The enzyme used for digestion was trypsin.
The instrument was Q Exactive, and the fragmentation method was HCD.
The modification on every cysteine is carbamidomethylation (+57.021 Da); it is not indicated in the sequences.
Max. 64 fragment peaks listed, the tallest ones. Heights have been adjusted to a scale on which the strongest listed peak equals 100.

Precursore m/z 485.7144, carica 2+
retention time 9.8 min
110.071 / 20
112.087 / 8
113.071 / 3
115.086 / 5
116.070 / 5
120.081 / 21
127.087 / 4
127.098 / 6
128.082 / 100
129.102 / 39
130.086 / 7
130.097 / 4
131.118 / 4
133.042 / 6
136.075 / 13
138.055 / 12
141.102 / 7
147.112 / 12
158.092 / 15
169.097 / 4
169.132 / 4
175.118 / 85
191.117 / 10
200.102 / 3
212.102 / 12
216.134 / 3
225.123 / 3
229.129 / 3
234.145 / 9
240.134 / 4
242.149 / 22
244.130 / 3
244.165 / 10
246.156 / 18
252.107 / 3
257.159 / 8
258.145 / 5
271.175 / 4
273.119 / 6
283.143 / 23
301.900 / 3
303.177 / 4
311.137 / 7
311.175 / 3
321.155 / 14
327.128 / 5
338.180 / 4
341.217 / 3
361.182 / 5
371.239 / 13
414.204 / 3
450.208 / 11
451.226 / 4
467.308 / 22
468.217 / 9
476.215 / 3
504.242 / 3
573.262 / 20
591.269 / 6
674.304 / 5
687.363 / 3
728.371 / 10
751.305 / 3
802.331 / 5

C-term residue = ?
Arginine, i.e. R.

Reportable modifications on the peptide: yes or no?
No, there is none to report.

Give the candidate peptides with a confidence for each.
* APNDPDDAR (0.99)

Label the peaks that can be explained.
112.09	immonium R-NH3
141.10	a2+
158.09	y1-NH3+
169.10	b2+
175.12	y1+
229.13	y2-NH3+
246.16	y2+
283.14	b3+
327.13	int. PND
361.18	y3+
476.22	y4+
573.26	y5+
802.33	y7+

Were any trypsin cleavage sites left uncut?
There are none.